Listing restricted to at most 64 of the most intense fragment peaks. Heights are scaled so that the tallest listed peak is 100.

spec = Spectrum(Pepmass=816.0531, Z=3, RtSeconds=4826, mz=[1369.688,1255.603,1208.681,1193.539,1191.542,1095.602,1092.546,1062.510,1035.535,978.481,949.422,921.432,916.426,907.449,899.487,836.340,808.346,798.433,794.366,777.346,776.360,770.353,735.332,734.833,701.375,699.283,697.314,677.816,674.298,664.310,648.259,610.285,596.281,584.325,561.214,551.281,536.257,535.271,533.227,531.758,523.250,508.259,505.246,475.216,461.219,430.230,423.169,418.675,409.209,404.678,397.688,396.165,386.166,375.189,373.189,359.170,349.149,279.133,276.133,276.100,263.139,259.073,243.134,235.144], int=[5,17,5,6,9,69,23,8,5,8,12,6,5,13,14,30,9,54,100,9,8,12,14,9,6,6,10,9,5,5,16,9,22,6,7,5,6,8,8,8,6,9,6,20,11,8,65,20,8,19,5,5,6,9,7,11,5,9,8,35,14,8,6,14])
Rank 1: FQGHDNHILEYNALPSSNFDK (prob. 0.99)
PTMs: none | Mass error: +1.0 ppm | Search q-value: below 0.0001 | Neutral mass: 2445.137 Da | Residues whose order the peaks leave open: F1-Q2, G3-N6, F19-K21
What each peak is: 243.134 = LE internal, 276.133 = b2, 349.149 = YNA internal, 386.166 = PSSN internal, 397.688 = y7^2, 409.209 = y3, 418.675 = b7^2, 475.216 = b8^2, 505.246 = y4-H2O, 523.250 = y4, 531.758 = b9^2, 596.281 = b10^2, 610.285 = y5, 648.259 = PSSNFD internal, 677.816 = b11^2, 697.314 = y6, 699.283 = b6, 734.833 = b12^2, 735.332 = b12^2 13C, 770.353 = b13^2, 776.360 = y7-H2O, 777.346 = y7-NH3, 794.366 = y7, 808.346 = a7, 836.340 = b7, 907.449 = y8, 921.432 = a8, 949.422 = b8, 978.481 = y9, 1062.510 = b9, 1191.542 = b10, 1255.603 = y11

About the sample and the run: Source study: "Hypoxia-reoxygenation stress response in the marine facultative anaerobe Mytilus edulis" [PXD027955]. Sample source (organism): Mytilus edulis. Proteins were digested with trypsin. For these measurements the instrument was Q Exactive.